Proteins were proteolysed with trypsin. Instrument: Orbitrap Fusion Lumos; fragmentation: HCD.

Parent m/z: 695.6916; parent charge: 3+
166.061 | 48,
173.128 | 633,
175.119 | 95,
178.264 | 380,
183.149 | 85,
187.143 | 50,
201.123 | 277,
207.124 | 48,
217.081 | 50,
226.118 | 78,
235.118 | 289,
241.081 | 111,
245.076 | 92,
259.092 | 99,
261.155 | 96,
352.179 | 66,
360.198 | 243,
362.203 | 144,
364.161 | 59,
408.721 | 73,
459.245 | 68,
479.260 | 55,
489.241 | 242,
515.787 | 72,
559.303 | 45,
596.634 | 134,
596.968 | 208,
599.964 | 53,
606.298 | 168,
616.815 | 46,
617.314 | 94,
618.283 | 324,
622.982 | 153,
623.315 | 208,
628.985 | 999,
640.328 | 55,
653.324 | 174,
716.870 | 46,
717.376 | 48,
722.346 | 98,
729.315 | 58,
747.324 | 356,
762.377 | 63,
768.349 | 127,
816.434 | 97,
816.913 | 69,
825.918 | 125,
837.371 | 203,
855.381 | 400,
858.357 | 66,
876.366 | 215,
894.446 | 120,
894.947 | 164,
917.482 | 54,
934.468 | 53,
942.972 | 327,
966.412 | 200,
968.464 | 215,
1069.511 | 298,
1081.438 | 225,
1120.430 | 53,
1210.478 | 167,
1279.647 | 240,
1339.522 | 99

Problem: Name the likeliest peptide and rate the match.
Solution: SLPHENKPLTLSDYQTNK [0.99]

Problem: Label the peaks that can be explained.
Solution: 173.128: a2 | 201.123: b2 | 261.155: y2 | 362.203: y3 | 364.161: internal PHE | 559.303: b10++ | 596.634: y15+++ | 596.968: y15+++ isotope | 606.298: internal PHENK | 628.985: y16+++ | 640.328: y11++ | 653.324: y5 | 716.870: b13++ | 717.376: b13++ isotope | 768.349: y6 | 816.913: y14-H2O++ | 825.918: y14++ | 837.371: y7-H2O | 855.381: y7 | 894.446: y15++ | 894.947: y15++ isotope | 934.468: y16-NH3++ | 942.972: y16++ | 968.464: y8 | 1069.511: y9 | 1279.647: y11
Probable co-eluting peptide: DLIHDQDEDEEEEEGQR, 3+, precursor 695.95. Ions: 175.119: y1 | 360.198: y3 | 479.260: b4 | 489.241: y4 | 618.283: y5 | 722.346: b6 | 747.324: y6 | 876.366: y7 | 966.412: b8 | 1081.438: b9 | 1120.430: y9 | 1210.478: b10 | 1339.522: b11